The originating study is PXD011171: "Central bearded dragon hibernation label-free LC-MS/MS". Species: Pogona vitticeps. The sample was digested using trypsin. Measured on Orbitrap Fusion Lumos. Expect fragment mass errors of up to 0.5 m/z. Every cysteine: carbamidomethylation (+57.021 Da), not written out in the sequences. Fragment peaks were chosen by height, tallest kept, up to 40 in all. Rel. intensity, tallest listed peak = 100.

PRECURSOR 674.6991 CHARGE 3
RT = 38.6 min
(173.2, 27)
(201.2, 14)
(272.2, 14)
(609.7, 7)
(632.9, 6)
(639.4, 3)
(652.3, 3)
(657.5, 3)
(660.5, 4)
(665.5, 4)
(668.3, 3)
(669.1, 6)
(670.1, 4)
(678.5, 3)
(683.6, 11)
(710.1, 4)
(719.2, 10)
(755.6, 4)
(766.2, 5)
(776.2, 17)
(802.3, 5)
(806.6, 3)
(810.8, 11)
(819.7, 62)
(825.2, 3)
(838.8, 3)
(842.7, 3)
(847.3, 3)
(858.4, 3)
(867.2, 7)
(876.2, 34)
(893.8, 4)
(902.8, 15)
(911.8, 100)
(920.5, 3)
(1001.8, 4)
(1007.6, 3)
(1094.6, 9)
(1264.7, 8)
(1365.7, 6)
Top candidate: SIALSNATGLSSNKTSKSQK
Match probability: 0.99
Mods: none
Theoretical neutral mass: 2021.0753 Da
Matched intensity: 82%
Bond coverage: 12 of 19
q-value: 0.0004
Source protein: Metabotropic glycine receptor (GPR158, A0A6J0U8M7)
Organism: Pogona vitticeps
Neutral mass: 2021.075 Da
Ions assigned:
a2 173.2
b2 201.2
b3 272.2
y12 2+ 632.9
b7-H2O 639.4
y6 678.5
y13 2+ 683.6
y14-H2O 2+ 710.1
y14 2+ 719.2
y15 2+ 776.2
y7 806.6
y16-H2O 2+ or y16-NH3 2+ 810.8
y16 2+ 819.7
y17 2+ 876.2
y18-H2O 2+ 902.8
y18 2+ 911.8
y8 920.5
y9 1007.6
y10 1094.6
y12 1264.7
y13 1365.7